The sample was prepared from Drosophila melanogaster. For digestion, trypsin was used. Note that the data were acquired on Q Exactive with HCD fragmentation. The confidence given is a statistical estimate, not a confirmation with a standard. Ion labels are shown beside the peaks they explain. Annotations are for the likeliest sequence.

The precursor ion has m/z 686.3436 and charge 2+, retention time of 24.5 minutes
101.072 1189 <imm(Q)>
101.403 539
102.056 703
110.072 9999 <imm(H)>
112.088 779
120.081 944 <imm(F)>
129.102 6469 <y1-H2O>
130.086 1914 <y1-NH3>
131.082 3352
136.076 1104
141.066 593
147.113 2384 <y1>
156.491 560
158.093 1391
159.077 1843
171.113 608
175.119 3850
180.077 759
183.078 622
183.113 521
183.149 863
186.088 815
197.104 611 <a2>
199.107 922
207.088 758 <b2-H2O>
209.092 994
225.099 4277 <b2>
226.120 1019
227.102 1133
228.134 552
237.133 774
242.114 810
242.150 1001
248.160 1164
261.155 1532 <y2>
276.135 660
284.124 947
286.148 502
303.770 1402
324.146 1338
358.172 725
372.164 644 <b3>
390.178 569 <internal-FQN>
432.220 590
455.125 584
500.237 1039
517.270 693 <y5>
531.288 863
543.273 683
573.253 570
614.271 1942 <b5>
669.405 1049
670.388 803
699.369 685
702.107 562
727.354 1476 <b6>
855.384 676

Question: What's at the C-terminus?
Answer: K, that is, lysine.

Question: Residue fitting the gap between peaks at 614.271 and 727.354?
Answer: Observed difference: 113.083. Matching residue: leucine or isoleucine (L/I). Residue mass: 113.084.

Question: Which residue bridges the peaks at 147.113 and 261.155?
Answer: The gap amounts to 114.042; the matching residue is asparagine (N) at residue mass 114.043.

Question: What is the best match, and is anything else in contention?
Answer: HSFQNLQANANK (0.99)

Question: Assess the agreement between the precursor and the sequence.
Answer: Calculated m/z 686.3418 implies an error of +2.6 ppm.